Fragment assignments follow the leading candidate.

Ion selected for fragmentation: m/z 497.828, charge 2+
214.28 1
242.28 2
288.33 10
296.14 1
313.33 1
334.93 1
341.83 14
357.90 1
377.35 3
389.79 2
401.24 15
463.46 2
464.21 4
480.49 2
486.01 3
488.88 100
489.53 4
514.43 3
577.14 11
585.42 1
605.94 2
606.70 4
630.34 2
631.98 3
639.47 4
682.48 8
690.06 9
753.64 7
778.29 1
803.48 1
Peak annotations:
y2: 288.33
y3: 401.24
y4: 514.43
y6: 682.48
y6^2+: 341.83
y7: 753.64
y7^2+: 377.35
b2: 242.28
b3: 313.33
b5-NH3: 464.21
a2: 214.28
precursor-H2O^2+: 488.88
Hits: {"QIAPALLLR": 0.99}
Modified residues: none | Elemental formula: C46H83N13O11 | Backbone bonds with an ion: 5 of 8 | Neutral mass: 993.641 Da

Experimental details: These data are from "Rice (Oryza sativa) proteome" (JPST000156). Species of origin: Oryza sativa. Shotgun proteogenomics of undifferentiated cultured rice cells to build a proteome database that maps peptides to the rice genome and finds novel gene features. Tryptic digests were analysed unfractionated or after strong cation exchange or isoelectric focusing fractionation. Recorded for this sample: material: undifferentiated cultured cells; extract: tryptic digest; fraction: IEF fraction 5. Peptides were generated by digestion with trypsin. Mass spectrometer: LTQ Orbitrap. MS2 resolution: low (0.5 m/z tolerance).